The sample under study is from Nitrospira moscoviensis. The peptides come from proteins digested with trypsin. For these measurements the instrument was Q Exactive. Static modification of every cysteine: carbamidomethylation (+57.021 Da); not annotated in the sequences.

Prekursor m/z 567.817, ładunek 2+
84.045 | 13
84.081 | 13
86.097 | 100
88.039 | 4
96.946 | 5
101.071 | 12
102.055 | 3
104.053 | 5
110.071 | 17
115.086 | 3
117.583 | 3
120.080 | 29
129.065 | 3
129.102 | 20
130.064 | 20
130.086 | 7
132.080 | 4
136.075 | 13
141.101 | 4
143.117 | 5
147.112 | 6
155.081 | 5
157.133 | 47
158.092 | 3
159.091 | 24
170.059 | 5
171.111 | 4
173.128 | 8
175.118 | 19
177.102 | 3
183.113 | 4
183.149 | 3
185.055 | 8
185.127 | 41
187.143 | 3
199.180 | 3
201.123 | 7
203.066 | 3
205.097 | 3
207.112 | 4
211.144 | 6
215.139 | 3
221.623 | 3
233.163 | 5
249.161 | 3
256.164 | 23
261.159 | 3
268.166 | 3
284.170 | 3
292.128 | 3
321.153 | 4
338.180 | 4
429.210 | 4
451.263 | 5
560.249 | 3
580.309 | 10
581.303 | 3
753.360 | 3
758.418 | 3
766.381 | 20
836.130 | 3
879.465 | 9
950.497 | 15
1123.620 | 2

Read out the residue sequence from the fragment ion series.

The precursor m/z of 567.817 at charge 2+ translates to a neutral mass of 1133.619 Da.

y ladder, read from the C-terminal end, beginning with water plus a proton (19.018):
y1 175.118: +156.100 = R
y2 338.180: +163.062 = Y
y3 451.263: +113.083 = L/I
y4 580.309: +129.046 = E
y5 766.381: +186.072 = W
y6 879.465: +113.084 = L/I
y7 950.497: +71.032 = A
From the final y ion to the whole peptide (MH+): 184.13 = possibly A + L/I

b ions in order from the N-terminus, measured from a proton (1.007):
b2 185.127: +184.120 = possibly A + L/I
b3 256.164: +71.037 = A

Sequence with mass gaps: <184.120>ALWELYR. I and L are not distinguished.

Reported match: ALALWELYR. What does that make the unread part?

AL accounts for the 184.120 gap (calc. 184.121).
Calculated mass 1133.623 Da; observed 1133.619 Da.

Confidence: high, 99%
Annotated peaks:
86.097  Imm-L/I
157.133  a2
185.127  b2
159.091  Imm-W
256.164  b3
766.381  y5
175.118  y1
950.497  y7
136.075  Imm-Y
84.045  Imm-E-H2O
580.309  y4
879.465  y6
451.263  y3
321.153  y2-NH3
338.180  y2
429.210  int LWE
102.055  Imm-E
158.092  y1-NH3